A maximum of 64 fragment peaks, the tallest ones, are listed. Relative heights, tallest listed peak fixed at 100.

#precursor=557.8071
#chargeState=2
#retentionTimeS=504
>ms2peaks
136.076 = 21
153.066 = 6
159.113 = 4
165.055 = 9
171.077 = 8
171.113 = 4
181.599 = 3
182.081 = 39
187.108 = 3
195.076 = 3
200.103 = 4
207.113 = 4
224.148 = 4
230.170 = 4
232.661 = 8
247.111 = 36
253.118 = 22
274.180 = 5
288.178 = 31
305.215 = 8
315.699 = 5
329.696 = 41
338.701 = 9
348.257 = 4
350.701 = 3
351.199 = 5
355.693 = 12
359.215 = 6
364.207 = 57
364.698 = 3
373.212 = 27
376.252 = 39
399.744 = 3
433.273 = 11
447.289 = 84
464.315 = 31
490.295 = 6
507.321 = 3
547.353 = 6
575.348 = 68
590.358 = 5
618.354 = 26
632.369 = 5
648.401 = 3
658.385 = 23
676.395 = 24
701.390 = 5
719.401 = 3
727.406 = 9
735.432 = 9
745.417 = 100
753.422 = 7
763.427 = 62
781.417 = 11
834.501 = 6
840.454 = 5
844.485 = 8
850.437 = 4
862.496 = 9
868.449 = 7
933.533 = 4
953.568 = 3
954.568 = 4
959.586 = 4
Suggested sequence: [+304.2071]-AAQTSVAY - 99%
Modifications: a TMTpro tag on the N-terminus | Elemental formula: C43[13C]7H80N10[15N]2O16 | Calculated monoisotopic mass: 1113.5991 Da | Error: +0.5 ppm | Intensity explained: 56% | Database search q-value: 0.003 | Protein: Arginine--tRNA ligase, cytoplasmic (Rars1, Q9D0I9) | Cleavage: one end was not made by the enzyme | Order not shown by the fragments: none
Annotation: 136.076 (Imm-Y); 159.113 (int. SV-CO); 171.113 (int. VA); 182.081 (y1); 187.108 (int. SV); 200.103 (int. AQ); 253.118 (y2); 305.215 (cleaved tag); 348.257 (a1); 376.252 (b1); 447.289 (b2); 547.353 (a3); 575.348 (b3); 648.401 (a4); 658.385 (b4-H2O); 676.395 (b4); 735.432 (a5); 745.417 (b5-H2O); 763.427 (b5); 834.501 (a6); 844.485 (b6-H2O); 862.496 (b6); 933.533 (b7)

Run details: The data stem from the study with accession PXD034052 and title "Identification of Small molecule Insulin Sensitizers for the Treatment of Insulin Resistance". The biological source of the sample is Mus musculus. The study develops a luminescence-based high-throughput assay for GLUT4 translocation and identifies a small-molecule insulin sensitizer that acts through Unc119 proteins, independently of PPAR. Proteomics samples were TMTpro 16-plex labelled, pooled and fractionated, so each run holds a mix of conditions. Conditions of this sample: multiplex: pooled TMTpro-16plex channels of mixed experimental conditions. Proteolysis: trypsin. The peptide ions were fragmented by HCD; the mass spectrometer was Orbitrap Eclipse.